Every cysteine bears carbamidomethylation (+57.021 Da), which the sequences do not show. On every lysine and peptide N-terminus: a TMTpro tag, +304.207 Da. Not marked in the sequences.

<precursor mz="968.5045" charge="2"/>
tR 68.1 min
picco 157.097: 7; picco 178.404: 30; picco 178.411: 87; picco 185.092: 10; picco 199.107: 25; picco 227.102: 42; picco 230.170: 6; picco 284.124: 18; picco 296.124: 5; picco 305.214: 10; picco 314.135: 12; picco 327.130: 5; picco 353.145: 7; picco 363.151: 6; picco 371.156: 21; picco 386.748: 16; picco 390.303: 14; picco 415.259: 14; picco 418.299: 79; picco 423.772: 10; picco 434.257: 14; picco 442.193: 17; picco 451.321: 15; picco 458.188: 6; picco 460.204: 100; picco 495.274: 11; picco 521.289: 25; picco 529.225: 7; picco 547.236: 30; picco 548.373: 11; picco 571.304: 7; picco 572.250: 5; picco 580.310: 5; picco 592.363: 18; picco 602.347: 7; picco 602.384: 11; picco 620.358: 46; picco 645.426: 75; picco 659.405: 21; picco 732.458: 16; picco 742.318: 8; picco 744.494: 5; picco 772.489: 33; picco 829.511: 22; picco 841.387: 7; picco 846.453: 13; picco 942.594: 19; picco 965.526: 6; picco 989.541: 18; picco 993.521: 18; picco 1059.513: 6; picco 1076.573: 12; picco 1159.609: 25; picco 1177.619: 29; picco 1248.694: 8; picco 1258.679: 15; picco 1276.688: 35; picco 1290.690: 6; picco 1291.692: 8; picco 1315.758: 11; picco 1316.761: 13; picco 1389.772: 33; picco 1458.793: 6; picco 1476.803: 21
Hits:
#1 LPSGLGCSTVLSPEGSA	0.99
Elemental formula: C76[13C]7H139N19[15N]2O29S
Calculated mass: 1934.9944 Da
Error: +0.0 ppm
Share of listed intensity explained: 56%
Bonds covered: 12 of 16
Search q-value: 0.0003
From protein: Bifunctional phosphoribosylaminoimidazole carboxylase/phosphoribosylaminoimidazole succinocarboxamide synthetase (PAICS, P22234)
Protein positions: 368-384
Species: Homo sapiens
Neutral mass: 1934.994 Da
Specificity: one end was not made by the enzyme
Order not shown by the fragments: P2-S3, E14-A17
Ions assigned: int(PS-CO) at 157.097, int(PS) at 185.092, int(PE-CO) at 199.107, int(PE) at 227.102, int(PEG) at 284.124, int(SPE-H2O) at 296.124, whole tag at 305.214, int(SPE) at 314.135, y4 at 363.151, int(SPEG) at 371.156, a1 at 390.303, b1 at 418.299, y5-H2O at 442.193, y5 at 460.204, y6-H2O at 529.225, y6 at 547.236, int(PSGLGC) at 572.250, b3 at 602.384, b4 at 659.405, a5 at 744.494, b5 at 772.489, b6 at 829.511, b7 at 989.541, b8 at 1076.573, b9-H2O at 1159.609, b9 at 1177.619, a10 at 1248.694, b10-H2O at 1258.679, b10 at 1276.688, b11 at 1389.772, b12-H2O at 1458.793, b12 at 1476.803

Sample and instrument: The specimen is from Homo sapiens. Sample details: strain: HCT116; material: cell lysate; extract: soluble fraction after 48-58 °C heat gradient; multiplexed treatments: water control, O-acetyl-ADP-ribose, ADP-ribose, nicotinamide, NAD, AMP (1 mM each). The proteins underwent trypsin digestion. Fragmentation by HCD; spectra measured on Orbitrap Fusion Lumos.